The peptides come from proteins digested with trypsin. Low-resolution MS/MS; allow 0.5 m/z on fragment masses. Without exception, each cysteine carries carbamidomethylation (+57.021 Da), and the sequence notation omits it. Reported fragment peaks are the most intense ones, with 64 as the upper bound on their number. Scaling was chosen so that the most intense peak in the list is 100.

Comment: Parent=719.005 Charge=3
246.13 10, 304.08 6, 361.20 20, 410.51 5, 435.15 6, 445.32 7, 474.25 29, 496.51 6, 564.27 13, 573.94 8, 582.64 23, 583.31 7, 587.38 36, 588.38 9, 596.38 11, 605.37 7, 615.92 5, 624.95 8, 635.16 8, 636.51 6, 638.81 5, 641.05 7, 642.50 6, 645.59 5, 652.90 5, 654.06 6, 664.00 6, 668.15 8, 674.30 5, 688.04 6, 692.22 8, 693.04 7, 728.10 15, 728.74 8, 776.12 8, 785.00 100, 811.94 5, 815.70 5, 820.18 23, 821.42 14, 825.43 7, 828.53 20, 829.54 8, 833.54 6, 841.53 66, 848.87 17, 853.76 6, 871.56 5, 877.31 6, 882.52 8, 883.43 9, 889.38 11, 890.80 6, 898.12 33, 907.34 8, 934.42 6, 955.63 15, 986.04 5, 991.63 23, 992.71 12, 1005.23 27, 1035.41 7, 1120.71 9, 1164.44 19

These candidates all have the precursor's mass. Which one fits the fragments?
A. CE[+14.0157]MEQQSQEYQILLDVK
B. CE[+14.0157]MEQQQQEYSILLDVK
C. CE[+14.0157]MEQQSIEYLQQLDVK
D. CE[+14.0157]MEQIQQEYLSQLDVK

Best fit: A

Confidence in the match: high, 85%
Other candidates: CEME[+14.0157]QQSQEYQILLDVK (very low, 5%)
Assignments for the leading candidate: y_2 = 246.13, b_2 = 304.08, y_3 = 361.20, b_3 = 435.15, y_4 = 474.25, y_8 2+ = 496.51, b_4 = 564.27, b_9 2+ = 582.64, y_5 = 587.38, y_5 M+1 = 588.38, y_10 2+ = 624.95, b_5-H2O = 674.30, b_5 = 692.22, b_11 2+ = 728.10, b_12 2+ = 785.00, b_6 = 820.18, y_7 = 828.53, y_7 M+1 = 829.54, b_13 2+ = 841.53, b_14 2+ = 898.12, b_7 = 907.34, b_15 2+ = 955.63, y_8 = 991.63, y_8 M+1 = 992.71, b_16 2+ = 1005.23, b_8 = 1035.41, y_9 = 1120.71, b_9 = 1164.44